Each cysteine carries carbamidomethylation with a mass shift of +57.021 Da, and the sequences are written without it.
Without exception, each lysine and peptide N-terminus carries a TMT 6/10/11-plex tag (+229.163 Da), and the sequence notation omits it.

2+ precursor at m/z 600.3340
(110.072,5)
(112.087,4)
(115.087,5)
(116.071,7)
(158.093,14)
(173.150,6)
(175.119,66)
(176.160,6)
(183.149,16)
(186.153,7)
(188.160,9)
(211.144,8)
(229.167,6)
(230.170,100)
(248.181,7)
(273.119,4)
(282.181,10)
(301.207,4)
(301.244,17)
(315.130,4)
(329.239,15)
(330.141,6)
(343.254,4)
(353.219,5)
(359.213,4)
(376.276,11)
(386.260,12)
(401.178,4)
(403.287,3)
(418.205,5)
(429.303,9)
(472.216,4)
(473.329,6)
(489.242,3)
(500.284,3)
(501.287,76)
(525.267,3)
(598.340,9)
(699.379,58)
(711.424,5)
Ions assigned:
- imm. R-NH3, 112.087
- y1-NH3, 158.093
- y1, 175.119
- internal PI-CO, 183.149
- internal PI, 211.144
- tag ion, 230.170
- y2-NH3, 273.119
- internal PIA, 282.181
- a1, 301.244
- internal AAGD, 315.130
- b1, 329.239
- y3-NH3, 330.141
- internal PIAA, 353.219
- b2, 386.260
- y4-NH3, 401.178
- y4, 418.205
- y5-NH3, 472.216
- y5, 489.242
- b3, 501.287
- internal PIAAGD, 525.267
- b4, 598.340
- y7, 699.379
- b5, 711.424
Peptide: VGDPIAAGDR
P(correct): 99%
Modifications: only the fixed ones
Elemental formula: C48[13C]4H87N14[15N]O17
Error: +2.1 ppm
Matched intensity: 81%
From protein: Dihydrolipoamide acetyltransferase (EMIHUDRAFT_440664, R1FJS4)
Protein's organism: Emiliania huxleyi
Precursor neutral mass: 1198.653 Da

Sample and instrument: Sample from Emiliania huxleyi. Protein digestion was performed with trypsin. Which instrument and fragmentation? Q Exactive HF and HCD.